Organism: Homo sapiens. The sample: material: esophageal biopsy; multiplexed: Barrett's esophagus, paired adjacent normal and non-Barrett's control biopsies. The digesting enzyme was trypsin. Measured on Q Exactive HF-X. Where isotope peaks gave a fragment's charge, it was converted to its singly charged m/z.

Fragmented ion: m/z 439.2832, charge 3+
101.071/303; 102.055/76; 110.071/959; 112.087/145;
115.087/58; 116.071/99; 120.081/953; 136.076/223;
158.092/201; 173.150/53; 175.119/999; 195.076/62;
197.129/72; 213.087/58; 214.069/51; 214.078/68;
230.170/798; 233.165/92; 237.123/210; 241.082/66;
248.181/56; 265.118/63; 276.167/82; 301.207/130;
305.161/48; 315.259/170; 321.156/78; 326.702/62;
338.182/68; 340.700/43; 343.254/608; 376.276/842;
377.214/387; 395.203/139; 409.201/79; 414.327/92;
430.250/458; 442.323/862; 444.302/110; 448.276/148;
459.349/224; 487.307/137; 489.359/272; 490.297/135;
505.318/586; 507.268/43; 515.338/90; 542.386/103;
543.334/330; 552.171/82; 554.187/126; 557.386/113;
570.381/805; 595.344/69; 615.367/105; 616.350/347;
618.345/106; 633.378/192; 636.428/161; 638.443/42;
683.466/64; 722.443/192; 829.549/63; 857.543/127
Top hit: [TMT6plex]-LVQLQEK[TMT6plex]
Estimated probability: 0.75
Could also be: [TMT6plex]-IVQLQEK[TMT6plex] (prob. 0.20)
Precursor neutral mass: 1314.828 Da
Peak identities, taking the likeliest candidate: b2 at 442.323, y1 at 376.276, b3 at 570.381, cleaved tag at 230.170, b1 at 343.254, y2 at 505.318, y3-NH3 at 616.350, imm Q at 101.071, y3 at 633.378, a1 at 315.259, y2-H2O at 487.307, y3-H2O at 615.367, a3 at 542.386, a2 at 414.327, imm E at 102.055, b4 at 683.466